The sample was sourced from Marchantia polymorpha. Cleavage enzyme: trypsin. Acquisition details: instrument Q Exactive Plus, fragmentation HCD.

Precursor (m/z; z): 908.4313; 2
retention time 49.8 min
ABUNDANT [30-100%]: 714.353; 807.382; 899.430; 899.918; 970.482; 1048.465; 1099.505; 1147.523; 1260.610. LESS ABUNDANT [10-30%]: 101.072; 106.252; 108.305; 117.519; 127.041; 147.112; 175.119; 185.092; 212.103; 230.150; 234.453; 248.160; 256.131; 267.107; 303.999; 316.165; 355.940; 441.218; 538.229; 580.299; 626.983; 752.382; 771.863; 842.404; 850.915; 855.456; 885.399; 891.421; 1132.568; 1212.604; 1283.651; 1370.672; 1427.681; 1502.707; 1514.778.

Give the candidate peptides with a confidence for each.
{"TTADGSALEDKFSTGSTK": "confident, 99%"}

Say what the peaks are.
147.112 y1+ | 185.092 b2-H2O+ | 230.150 y2-H2O+ | 248.160 y2+ | 256.131 b3-H2O+ | 580.299 y6+ | 714.353 y14++ | 771.863 y15++ | 807.382 y16++ | 855.456 y8+ | 899.430 p-H2O++ | 899.918 p-NH3++ | 970.482 y9+ | 1099.505 y10+ | 1212.604 y11+ | 1283.651 y12+ | 1370.672 y13+ | 1427.681 y14+
Probable second peptide in the scan: NPTNQIVYDETVHER (2+, m/z 907.94): 175.119 y1+ | 212.103 b2+ | 441.218 y3+ | 885.399 y7+ | 1048.465 y8+ | 1260.610 y10+ | 1502.707 y12+